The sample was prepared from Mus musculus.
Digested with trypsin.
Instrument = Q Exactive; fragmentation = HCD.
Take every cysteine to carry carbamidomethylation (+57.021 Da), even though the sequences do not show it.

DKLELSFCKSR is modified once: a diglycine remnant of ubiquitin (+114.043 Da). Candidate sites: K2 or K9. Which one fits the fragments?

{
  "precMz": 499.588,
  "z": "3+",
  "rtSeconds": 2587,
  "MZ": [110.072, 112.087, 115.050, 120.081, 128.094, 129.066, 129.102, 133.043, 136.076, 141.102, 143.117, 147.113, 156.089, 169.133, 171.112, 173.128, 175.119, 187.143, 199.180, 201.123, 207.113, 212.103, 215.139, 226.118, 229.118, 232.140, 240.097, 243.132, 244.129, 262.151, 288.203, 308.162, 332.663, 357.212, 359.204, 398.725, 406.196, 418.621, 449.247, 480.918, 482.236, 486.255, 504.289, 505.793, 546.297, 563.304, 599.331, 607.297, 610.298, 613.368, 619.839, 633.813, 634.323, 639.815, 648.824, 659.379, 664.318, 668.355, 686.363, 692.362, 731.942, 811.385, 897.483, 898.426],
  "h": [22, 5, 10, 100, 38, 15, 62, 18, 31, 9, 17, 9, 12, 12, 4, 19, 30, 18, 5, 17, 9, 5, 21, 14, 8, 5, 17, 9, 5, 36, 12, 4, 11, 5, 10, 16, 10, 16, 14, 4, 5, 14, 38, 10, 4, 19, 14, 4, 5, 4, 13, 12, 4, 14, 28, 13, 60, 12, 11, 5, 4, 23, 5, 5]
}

Looking at y(3) at 504.289, y(4) at 664.318 and y(5) at 811.385, the match is with K9, not with K2. DKLELSFCK(gg)SR, with K9 as the site.

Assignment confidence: secure
Identified fragments: imm F 120.08, y(4) 664.32, y(3) 504.29, y(2) 262.15, y(1) 175.12, y(5) 811.39, imm C(cam) 133.04, b(2)-H2O 226.12, b(4) 486.26, b(6)-H2O 668.36, b(6) 686.36, y(4) 2+ 332.66, y(5) 2+ 406.20, b(2) 244.13, y(6) 898.43, b(3) 357.21, imm R-NH3 112.09